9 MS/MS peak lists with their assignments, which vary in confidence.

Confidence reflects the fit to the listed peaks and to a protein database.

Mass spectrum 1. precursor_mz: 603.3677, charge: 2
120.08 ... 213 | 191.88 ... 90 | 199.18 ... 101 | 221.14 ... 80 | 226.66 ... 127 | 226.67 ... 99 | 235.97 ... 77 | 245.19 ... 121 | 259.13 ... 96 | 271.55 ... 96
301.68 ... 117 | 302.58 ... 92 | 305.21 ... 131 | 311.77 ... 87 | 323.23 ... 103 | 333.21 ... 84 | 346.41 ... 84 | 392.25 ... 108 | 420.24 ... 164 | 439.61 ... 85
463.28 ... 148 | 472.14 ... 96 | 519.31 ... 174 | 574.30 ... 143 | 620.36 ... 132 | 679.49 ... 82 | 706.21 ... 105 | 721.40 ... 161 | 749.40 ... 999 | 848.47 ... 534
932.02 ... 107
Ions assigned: y2 = 245.19; b1 = 420.24; b2 = 519.31; b3 = 620.36; b4 = 749.40; b5 = 848.47; a1 = 392.25; a4 = 721.40; tag ion = 305.21
Hits:
* (+304.21)-DVTEVLIL (prob. 0.99)
Calculated mass: 1204.7239 Da
Mass error: -2.6 ppm
Intensity explained: 52%
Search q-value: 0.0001
Organism: Homo sapiens

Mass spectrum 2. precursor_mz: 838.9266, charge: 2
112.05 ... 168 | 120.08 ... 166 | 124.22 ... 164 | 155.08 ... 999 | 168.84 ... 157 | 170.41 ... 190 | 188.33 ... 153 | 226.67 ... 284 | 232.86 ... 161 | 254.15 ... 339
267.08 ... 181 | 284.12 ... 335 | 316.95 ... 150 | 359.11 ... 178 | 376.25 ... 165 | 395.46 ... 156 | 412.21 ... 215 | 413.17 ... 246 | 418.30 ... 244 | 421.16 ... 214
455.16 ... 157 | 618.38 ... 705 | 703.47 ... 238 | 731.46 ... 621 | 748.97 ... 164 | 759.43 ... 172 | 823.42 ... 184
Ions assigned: y2 = 267.08; y4 = 421.16; b1 = 376.25; b3 = 618.38; b4 = 731.46; a4 = 703.47; int PGV = 254.15; int PGE = 284.12; int PGEE = 413.17
Hits:
* (+304.21)-ALEIPGEELPGVC(+45.99) (prob. 0.75)

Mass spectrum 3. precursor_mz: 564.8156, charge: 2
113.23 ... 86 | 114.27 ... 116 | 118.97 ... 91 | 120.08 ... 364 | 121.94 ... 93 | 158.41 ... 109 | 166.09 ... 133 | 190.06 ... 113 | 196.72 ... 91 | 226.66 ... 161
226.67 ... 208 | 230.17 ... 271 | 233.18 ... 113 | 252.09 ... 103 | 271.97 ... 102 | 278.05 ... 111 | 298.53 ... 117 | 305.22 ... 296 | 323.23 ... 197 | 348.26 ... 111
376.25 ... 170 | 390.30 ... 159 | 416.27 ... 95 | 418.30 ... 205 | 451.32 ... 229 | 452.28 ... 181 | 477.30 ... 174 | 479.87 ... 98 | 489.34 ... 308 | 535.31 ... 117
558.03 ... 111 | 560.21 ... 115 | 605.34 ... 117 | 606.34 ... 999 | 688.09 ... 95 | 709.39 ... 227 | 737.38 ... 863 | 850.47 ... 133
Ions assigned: y1 = 166.09; b1 = 376.25; b2 = 477.30; b3 = 606.34; b4 = 737.38; b5 = 850.47; a1 = 348.26; a4 = 709.39; imm F = 120.08; tag ion = 305.22
Hits:
* (+304.21)-ATEMLIF (prob. 0.98)
Calculated mass: 1127.6221 Da
Mass error: -4.8 ppm
Intensity explained: 47%
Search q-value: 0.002
Organism: Homo sapiens

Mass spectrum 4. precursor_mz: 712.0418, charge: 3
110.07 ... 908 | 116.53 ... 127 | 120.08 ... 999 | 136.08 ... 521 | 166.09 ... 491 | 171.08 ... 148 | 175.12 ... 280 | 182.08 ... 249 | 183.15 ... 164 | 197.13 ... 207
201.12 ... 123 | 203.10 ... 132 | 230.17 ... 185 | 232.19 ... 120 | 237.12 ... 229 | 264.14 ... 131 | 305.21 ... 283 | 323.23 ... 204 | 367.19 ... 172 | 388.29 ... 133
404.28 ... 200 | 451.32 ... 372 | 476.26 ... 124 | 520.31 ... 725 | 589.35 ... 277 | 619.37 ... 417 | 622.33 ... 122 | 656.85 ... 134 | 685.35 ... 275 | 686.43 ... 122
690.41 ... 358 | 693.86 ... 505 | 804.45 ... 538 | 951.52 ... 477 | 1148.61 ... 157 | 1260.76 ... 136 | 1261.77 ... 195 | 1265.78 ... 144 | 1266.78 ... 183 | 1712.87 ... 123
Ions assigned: y1 = 166.09; y2 = 237.12; b2 = 520.31; b3 = 619.37; b4 = 690.41; b5 = 804.45; b6 = 951.52; b11^2 = 693.86; b11-NH3^2 = 685.35; int SI = 201.12; imm H = 110.07; imm F = 120.08; tag ion = 305.21
Hits:
* (+304.21)-TNVANFPGHSGPITSIAF (prob. 0.90)
Calculated mass: 2133.1179 Da
Mass error: -6.7 ppm
Intensity explained: 56%
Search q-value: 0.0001
Organism: Homo sapiens

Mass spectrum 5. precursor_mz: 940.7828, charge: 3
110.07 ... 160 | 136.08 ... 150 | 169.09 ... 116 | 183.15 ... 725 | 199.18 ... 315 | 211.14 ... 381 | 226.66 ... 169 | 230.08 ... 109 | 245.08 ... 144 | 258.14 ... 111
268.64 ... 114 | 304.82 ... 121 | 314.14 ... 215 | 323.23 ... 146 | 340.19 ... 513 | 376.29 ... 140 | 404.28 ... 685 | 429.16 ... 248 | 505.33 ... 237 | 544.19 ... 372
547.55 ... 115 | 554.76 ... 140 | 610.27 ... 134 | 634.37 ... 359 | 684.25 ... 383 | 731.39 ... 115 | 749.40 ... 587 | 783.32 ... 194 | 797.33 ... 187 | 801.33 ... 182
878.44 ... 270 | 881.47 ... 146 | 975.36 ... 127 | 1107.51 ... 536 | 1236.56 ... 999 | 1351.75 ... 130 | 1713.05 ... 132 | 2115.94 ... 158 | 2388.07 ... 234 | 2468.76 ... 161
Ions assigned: b1 = 404.28; b2 = 505.33; b3 = 634.37; b4 = 749.40; b5 = 878.44; b7 = 1107.51; b8 = 1236.56; b4-H2O = 731.39; a1 = 376.29; int GTV = 258.14; int PSE = 314.14; int EPI = 340.19; int PSED = 429.16; int PSEDD = 544.19
Hits:
* (+304.21)-VTEDENDEPIEIPSEDDGTVLLS (prob. 0.90)
Calculated mass: 2819.3409 Da
Mass error: -5.1 ppm
Intensity explained: 51%
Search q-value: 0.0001
Organism: Homo sapiens

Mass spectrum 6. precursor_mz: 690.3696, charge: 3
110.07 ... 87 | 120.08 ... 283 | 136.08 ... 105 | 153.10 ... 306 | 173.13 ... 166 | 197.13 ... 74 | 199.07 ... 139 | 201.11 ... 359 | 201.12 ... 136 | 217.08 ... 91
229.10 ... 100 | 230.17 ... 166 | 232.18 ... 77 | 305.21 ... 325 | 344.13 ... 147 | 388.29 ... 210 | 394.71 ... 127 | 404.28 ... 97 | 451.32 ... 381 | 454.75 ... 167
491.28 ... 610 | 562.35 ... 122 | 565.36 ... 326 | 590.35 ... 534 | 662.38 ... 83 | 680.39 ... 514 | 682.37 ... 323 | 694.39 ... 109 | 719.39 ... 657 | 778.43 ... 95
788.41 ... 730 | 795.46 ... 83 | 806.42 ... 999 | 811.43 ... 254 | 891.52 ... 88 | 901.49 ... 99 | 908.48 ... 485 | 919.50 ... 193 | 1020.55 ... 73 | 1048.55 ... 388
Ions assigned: y1 = 451.32; y2 = 565.36; y3 = 680.39; y4 = 811.43; y5 = 908.48; y5^2 = 454.75; b2 = 491.28; b3 = 590.35; b4 = 719.39; b5 = 806.42; b6 = 919.50; b7 = 1048.55; y3-H2O = 662.38; b5-H2O = 788.41; b6-H2O = 901.49; a3 = 562.35; a5 = 778.43; a6 = 891.52; a7 = 1020.55; int SI-CO = 173.13; int ES-H2O = 199.07; int PM-CO = 201.11; int SI = 201.12; int ES = 217.08; int PM = 229.10; int PMD = 344.13; tag ion = 305.21
Hits:
* (+304.21)-GEVESIELPMDNK(+304.21) (prob. 0.99)
Calculated mass: 2068.1008 Da
Mass error: -6.7 ppm
Intensity explained: 80%
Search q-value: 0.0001
Organism: Homo sapiens

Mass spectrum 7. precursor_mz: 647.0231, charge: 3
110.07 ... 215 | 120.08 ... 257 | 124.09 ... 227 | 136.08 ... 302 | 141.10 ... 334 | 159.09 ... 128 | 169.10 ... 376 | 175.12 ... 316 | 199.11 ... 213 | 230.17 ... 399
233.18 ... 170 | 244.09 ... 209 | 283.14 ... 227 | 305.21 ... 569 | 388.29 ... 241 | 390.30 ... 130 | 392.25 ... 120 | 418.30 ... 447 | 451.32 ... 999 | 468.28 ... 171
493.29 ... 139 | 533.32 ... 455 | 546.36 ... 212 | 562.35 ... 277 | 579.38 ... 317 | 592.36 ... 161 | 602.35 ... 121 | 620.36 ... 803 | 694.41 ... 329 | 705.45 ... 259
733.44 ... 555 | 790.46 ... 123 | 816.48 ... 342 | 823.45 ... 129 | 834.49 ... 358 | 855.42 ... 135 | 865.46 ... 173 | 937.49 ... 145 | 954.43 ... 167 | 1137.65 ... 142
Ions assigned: y1 = 451.32; y2 = 579.38; y3 = 694.41; y4 = 823.45; y5 = 937.49; b1 = 418.30; b2 = 533.32; b3 = 620.36; b4 = 733.44; b5 = 834.49; y2-NH3 = 562.35; b3-H2O = 602.35; b5-H2O = 816.48; a1 = 390.30; a3 = 592.36; a4 = 705.45; int PA-CO = 141.10; int PA = 169.10; int TP = 199.11; int NE = 244.09; int PAN = 283.14; tag ion = 305.21
Hits:
* (+304.21)-LDSLTPANEDQK(+304.21) (prob. 0.99)
Calculated mass: 1938.0555 Da
Mass error: -4.1 ppm
Intensity explained: 68%
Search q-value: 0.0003
Organism: Homo sapiens

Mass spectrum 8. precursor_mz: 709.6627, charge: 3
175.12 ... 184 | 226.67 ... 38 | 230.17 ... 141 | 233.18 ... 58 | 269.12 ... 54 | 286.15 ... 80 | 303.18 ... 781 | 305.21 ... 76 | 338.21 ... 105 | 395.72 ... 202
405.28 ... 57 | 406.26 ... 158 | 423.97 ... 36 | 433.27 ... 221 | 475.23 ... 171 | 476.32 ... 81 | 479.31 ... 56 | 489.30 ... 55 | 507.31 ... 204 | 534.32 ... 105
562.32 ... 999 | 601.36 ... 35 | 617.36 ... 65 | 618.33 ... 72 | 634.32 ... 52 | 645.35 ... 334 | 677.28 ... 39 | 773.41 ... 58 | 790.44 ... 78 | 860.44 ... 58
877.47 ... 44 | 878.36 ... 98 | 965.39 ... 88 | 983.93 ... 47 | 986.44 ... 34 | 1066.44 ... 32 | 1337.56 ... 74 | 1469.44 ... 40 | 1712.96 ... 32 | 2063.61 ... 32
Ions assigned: y1 = 175.12; y2 = 303.18; y4 = 475.23; y6 = 677.28; y9 = 878.36; y10 = 965.39; y11 = 1066.44; y14 = 1337.56; b3^2 = 338.21; b4 = 790.44; b4^2 = 395.72; b5 = 877.47; y2-NH3 = 286.15; b4-NH3 = 773.41; b5-NH3 = 860.44; tag ion = 305.21
Hits:
* (+304.21)-RVDDSPSTSGGSSDGDQR (prob. 0.99)
Calculated mass: 2125.9797 Da
Mass error: -6.3 ppm
Intensity explained: 42%
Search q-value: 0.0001
Organism: Homo sapiens

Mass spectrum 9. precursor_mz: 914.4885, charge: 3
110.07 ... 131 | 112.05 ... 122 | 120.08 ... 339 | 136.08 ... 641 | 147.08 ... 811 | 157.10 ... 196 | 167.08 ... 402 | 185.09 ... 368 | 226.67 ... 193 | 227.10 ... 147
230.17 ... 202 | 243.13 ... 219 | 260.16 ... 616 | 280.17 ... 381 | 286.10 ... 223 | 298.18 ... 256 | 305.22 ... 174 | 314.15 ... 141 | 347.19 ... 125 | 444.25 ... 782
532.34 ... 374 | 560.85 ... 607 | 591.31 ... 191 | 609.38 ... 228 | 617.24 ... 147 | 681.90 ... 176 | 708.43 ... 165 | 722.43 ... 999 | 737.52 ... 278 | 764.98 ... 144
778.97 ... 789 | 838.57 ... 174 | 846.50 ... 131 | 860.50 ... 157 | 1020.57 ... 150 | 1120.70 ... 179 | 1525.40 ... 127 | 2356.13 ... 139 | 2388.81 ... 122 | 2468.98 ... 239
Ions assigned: y1 = 147.08; y2 = 260.16; y3 = 347.19; y4 = 444.25; y5 = 591.31; b1 = 737.52; b2 = 838.57; b4^2 = 532.34; b5 = 1120.70; b5^2 = 560.85; b6^2 = 609.38; b8^2 = 722.43; b9^2 = 778.97; b10^2 = 860.50; y2-NH3 = 243.13; int PS-CO = 157.10; int PS-H2O = 167.08; int PS = 185.09; int PE = 227.10; int PSL-H2O = 280.17; int PSL = 298.18; imm F = 120.08; imm Y = 136.08; tag ion = 305.22
Hits:
* (+304.21)-K(+304.21)TPQGPPEIYSDTQFPSLQ (prob. 0.99)
Calculated mass: 2740.4569 Da
Mass error: -4.8 ppm
Intensity explained: 79%
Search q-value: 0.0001
Organism: Homo sapiens

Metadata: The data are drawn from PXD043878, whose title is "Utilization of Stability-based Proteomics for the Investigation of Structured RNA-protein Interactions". Sample origin: Homo sapiens. Conditions of this sample: strain: LNCaP; material: nuclear lysate. Proteins were subjected to digestion with trypsin. The instrument in this experiment was Orbitrap Exploris 480; ions were fragmented by HCD.